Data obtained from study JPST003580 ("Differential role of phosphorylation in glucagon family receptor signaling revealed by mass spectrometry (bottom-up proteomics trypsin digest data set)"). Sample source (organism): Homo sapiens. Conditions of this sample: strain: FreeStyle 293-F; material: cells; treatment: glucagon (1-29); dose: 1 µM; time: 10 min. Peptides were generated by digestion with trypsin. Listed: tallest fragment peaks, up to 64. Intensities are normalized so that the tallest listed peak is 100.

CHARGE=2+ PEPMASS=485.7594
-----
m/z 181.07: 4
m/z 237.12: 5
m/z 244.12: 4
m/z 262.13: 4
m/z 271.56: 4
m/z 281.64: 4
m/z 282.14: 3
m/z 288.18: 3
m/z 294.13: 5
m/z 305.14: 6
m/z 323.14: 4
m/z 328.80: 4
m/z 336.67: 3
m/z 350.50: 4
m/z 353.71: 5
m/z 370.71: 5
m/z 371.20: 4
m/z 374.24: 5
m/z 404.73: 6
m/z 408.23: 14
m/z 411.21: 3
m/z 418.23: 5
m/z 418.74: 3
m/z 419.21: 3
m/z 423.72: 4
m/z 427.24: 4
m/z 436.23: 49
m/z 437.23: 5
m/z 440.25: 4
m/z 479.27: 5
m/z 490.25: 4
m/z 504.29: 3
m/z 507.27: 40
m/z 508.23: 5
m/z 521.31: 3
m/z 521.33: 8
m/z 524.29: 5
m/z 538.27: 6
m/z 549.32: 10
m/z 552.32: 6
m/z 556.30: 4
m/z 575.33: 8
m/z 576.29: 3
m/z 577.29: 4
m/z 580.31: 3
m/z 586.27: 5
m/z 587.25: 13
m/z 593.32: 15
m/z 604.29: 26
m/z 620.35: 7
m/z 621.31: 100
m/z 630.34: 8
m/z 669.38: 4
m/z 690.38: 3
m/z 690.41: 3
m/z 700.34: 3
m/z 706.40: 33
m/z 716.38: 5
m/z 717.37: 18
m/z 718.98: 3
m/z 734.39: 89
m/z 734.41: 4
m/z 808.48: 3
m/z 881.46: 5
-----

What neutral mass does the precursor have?
Mass (neutral) 969.504 Da, computed as (m/z − 1.00728) × 2.

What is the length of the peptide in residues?
A total of 9 residues.

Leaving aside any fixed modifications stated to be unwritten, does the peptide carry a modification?
No modifications to list.

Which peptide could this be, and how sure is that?
1. NAIHANLFA | 99%

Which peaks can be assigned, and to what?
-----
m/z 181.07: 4 n/a
m/z 237.12: 5 y2
m/z 244.12: 4 n/a
m/z 262.13: 4 n/a
m/z 271.56: 4 n/a
m/z 281.64: 4 n/a
m/z 282.14: 3 b3-NH3
m/z 288.18: 3 n/a
m/z 294.13: 5 n/a
m/z 305.14: 6 n/a
m/z 323.14: 4 internal HAN
m/z 328.80: 4 n/a
m/z 336.67: 3 y6(2+)
m/z 350.50: 4 n/a
m/z 353.71: 5 n/a
m/z 370.71: 5 n/a
m/z 371.20: 4 n/a
m/z 374.24: 5 n/a
m/z 404.73: 6 n/a
m/z 408.23: 14 a4
m/z 411.21: 3 n/a
m/z 418.23: 5 n/a
m/z 418.74: 3 n/a
m/z 419.21: 3 b4-NH3
m/z 423.72: 4 n/a
m/z 427.24: 4 n/a
m/z 436.23: 49 b4
m/z 437.23: 5 n/a
m/z 440.25: 4 n/a
m/z 479.27: 5 a5
m/z 490.25: 4 b5-NH3
m/z 504.29: 3 n/a
m/z 507.27: 40 b5
m/z 508.23: 5 n/a
m/z 521.31: 3 n/a
m/z 521.33: 8 n/a
m/z 524.29: 5 n/a
m/z 538.27: 6 n/a
m/z 549.32: 10 n/a
m/z 552.32: 6 n/a
m/z 556.30: 4 n/a
m/z 575.33: 8 n/a
m/z 576.29: 3 n/a
m/z 577.29: 4 n/a
m/z 580.31: 3 n/a
m/z 586.27: 5 n/a
m/z 587.25: 13 n/a
m/z 593.32: 15 n/a
m/z 604.29: 26 b6-NH3
m/z 620.35: 7 n/a
m/z 621.31: 100 b6
m/z 630.34: 8 n/a
m/z 669.38: 4 n/a
m/z 690.38: 3 n/a
m/z 690.41: 3 n/a
m/z 700.34: 3 n/a
m/z 706.40: 33 a7
m/z 716.38: 5 b7-H2O
m/z 717.37: 18 b7-NH3
m/z 718.98: 3 n/a
m/z 734.39: 89 b7
m/z 734.41: 4 n/a
m/z 808.48: 3 n/a
m/z 881.46: 5 b8
-----